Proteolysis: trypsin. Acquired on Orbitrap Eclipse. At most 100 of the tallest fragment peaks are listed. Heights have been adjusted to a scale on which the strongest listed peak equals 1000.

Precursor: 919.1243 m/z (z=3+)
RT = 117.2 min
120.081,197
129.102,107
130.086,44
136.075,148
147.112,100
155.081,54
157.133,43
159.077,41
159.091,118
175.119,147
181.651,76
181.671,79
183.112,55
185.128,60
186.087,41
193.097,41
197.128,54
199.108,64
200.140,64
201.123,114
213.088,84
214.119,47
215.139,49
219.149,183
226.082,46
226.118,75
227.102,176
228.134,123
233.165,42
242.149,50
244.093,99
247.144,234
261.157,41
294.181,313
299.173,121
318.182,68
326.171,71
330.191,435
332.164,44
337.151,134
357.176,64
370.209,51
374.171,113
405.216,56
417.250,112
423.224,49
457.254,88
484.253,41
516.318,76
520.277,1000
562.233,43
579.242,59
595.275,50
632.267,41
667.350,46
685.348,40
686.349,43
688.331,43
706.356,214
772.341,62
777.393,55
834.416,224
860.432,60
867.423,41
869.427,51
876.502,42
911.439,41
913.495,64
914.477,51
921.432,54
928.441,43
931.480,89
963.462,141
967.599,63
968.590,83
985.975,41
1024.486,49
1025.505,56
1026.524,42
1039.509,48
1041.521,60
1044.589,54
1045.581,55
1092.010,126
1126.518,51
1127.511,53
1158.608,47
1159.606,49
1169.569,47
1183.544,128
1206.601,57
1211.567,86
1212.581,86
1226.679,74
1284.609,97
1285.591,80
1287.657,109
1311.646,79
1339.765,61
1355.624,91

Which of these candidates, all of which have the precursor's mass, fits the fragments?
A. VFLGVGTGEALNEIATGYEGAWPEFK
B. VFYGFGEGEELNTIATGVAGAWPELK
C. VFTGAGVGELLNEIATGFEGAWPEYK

Answer: A, VFLGVGTGEALNEIATGYEGAWPEFK.

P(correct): 0.99
Interpreted peaks:
120.081  F immonium
129.102  y1-H2O
130.086  y1-NH3
136.075  Y immonium
147.112  y1
157.133  int. AL-CO
159.077  int. GT
159.091  W immonium
185.128  int. AL
199.108  int. PE-CO
200.140  int. LN-CO
214.119  int. GVG
219.149  a2
226.082  int. NE-H2O
227.102  int. PE
228.134  int. LN
244.093  int. NE
247.144  b2
294.181  y2
299.173  int. ALN
318.182  int. FLG
357.176  int. LNE
374.171  int. PEF
405.216  y3-H2O
417.250  b4
423.224  y3
516.318  b5
520.277  y4
706.356  y5
777.393  y6
834.416  y7
931.480  b10
963.462  y8
1092.010  y20²⁺
1126.518  y9
1158.608  b12
1159.606  b12 isotope
1183.544  y10
1287.657  b13
1355.624  y12